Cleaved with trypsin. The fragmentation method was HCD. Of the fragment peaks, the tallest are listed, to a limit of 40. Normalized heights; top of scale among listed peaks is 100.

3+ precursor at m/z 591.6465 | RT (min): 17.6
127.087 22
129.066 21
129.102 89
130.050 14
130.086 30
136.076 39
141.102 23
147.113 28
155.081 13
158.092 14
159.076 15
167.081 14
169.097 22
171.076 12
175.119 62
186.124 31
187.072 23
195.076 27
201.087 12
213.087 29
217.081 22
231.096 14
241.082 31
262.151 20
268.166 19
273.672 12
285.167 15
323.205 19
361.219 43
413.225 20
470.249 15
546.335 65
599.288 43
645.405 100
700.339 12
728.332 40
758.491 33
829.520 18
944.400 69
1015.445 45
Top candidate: RQQGEETDAIVK[+57.0215]VSR (90%)
PTMs: carbamidomethylation on K12
Elemental formula: C72H125N25O27
Calculated monoisotopic mass: 1771.9177 Da
Precursor mass error: -0.0 ppm
Matched intensity: 63%
Bond coverage: 12 of 14
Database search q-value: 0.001
Interpreted peaks:
mz,ion
175.119,y(1) +R
262.151,y(2) +S
361.219,y(3) +V
546.335,y(4) +K[+57.0215]
273.672,y(4)(2+)
645.405,y(5) +V
323.205,y(5)(2+)
758.491,y(6) +I
829.520,y(7) +A
285.167,b(2) +RQ
413.225,b(3) +Q
470.249,b(4) +G
599.288,b(5) +E
728.332,b(6) +E
944.400,b(8) +TD
1015.445,b(9) +A
158.092,y(1)-NH3
700.339,a(6)
159.076,internal GE-CO
187.072,internal GE
213.087,internal ET-H2O
217.081,internal TD
231.096,internal ET